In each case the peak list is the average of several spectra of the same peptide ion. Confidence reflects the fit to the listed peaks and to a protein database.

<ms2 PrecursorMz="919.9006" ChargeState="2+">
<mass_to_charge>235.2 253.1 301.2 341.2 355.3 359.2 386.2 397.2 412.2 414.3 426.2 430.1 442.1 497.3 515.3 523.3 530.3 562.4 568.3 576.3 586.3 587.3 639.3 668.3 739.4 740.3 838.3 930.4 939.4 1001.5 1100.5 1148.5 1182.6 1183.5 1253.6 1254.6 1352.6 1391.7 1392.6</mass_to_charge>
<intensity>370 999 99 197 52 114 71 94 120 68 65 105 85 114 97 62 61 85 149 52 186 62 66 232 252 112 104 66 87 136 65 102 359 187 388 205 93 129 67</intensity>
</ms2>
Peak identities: 253.1 y2; 668.3 y5; 739.4 y6; 838.3 y7; 939.4 y8; 1182.6 y11; 1253.6 y12; 1352.6 y13; 359.2 b4; 586.3 b6; 1001.5 b11; 1100.5 b12; 235.2 y2-H2O; 341.2 b4-H2O; 568.3 b6-H2O; 639.3 b7-H2O; 587.3 b6 isotope; 740.3 y6 isotope; 1183.5 y11 isotope; 1254.6 y12 isotope
Peptide: GDGEQVAGGETVANWDPH (0.99)
PTMs: none | Formula: C77H111N23O30 | Share of listed intensity explained: 73% | Bonds covered: 9 of 17 | Protein: DNA-directed RNA polymerase subunit beta' (rpoC, P0A8T7) | Position in protein: 1006-1023 | Taxon: Escherichia coli | Residues the ladder does not order: G1-E4, G8-E10, N14-D16, P17-H18

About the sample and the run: Source species: Escherichia coli. Frag. method: HCD. Low-resolution MS/MS; allow 0.5 m/z on fragment masses.